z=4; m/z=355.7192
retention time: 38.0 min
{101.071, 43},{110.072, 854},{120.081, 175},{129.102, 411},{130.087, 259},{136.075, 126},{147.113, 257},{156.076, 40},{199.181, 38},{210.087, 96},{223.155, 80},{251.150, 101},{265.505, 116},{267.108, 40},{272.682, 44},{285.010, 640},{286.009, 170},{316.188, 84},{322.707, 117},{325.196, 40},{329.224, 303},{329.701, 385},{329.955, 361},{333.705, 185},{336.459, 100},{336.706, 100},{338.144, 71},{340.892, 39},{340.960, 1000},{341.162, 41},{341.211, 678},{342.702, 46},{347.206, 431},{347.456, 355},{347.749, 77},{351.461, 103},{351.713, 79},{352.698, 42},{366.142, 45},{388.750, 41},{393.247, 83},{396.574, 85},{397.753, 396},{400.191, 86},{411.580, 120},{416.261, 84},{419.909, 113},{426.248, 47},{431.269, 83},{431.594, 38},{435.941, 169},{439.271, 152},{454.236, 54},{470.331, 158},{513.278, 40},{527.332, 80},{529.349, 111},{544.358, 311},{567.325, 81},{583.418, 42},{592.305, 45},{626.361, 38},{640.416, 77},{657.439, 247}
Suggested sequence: NERILHLLRQK [near certain]
Modifications: none
Elemental formula: C62H110N22O16
Calculated mass: 1418.8470 Da
Bond coverage: 8 of 10
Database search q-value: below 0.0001
Source protein: Ankyrin repeat domain 29 (Ankrd29, D3YVV3)
Location: 285-295
Protein's organism: Mus musculus
Assigned peaks:
* 110.072 = H immonium
* 129.102 = y1-H2O
* 397.753 = y6++
* 544.358 = y4
* 329.224 = y5++
* 130.087 = y1-NH3
* 147.113 = y1
* 657.439 = y5
* 435.941 = y10+++
* 265.505 = y6+++
* 351.461 = parent-NH3++++
* 400.191 = b3
* 431.269 = y3
* 527.332 = y4-NH3
* 351.713 = parent-NH3++++ isotope
* 640.416 = y5-NH3
* 272.682 = y4++
* 101.071 = Q immonium
* 513.278 = b4
* 340.892 = y8+++
* 626.361 = b5

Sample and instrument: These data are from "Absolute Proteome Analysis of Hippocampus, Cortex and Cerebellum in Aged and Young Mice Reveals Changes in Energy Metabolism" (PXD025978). Organism of origin: Mus musculus. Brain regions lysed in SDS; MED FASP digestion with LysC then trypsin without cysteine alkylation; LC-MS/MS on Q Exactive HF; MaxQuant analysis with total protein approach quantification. The sample: strain: C57BL/10J; extract: SDS lysate, MED FASP LysC and trypsin digest. Peptides were produced with trypsin as the protease. The peptide ions were fragmented by HCD; the mass spectrometer was Q Exactive HF.